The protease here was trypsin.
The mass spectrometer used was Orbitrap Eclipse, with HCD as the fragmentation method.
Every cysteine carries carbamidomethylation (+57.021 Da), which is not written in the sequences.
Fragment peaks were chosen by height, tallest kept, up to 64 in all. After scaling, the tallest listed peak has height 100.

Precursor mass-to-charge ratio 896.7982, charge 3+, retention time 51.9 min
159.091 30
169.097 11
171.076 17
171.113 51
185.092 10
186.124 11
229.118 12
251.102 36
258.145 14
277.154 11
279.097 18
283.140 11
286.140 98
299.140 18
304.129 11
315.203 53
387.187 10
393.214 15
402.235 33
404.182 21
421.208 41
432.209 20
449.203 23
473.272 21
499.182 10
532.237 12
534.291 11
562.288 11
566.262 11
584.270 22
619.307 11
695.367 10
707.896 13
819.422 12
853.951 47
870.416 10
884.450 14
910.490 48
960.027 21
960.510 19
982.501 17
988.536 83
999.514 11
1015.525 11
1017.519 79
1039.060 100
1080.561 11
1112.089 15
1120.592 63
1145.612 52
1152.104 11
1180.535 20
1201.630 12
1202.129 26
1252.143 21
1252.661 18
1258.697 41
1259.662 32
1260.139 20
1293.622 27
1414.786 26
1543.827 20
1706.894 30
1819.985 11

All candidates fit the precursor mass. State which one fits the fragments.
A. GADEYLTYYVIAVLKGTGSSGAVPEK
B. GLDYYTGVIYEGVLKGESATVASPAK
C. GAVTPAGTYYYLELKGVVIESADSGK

B
Tally of matched b and y ions: 0 for A, 22 for B and 1 for C.

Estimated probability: 99%
Matched peaks: 169.097 [internal PA]; 171.113 [b2]; 185.092 [internal SP]; 186.124 [internal KG]; 229.118 [internal LD]; 251.102 [internal DY-CO]; 258.145 [a3]; 277.154 [internal IY]; 279.097 [internal DY]; 286.140 [b3]; 315.203 [y3]; 402.235 [y4]; 421.208 [a4]; 449.203 [b4]; 473.272 [y5]; 707.896 [y15++]; 853.951 [y17++]; 910.490 [y18++]; 960.027 [y19++]; 960.510 [y10]; 988.536 [y20++]; 999.514 [y11-H2O]; 1017.519 [y11]; 1039.060 [y21++]; 1112.089 [y22-NH3++]; 1120.592 [y22++]; 1145.612 [y12]; 1202.129 [y23++]; 1258.697 [y13]; 1414.786 [y15]; 1543.827 [y16]; 1706.894 [y17]; 1819.985 [y18]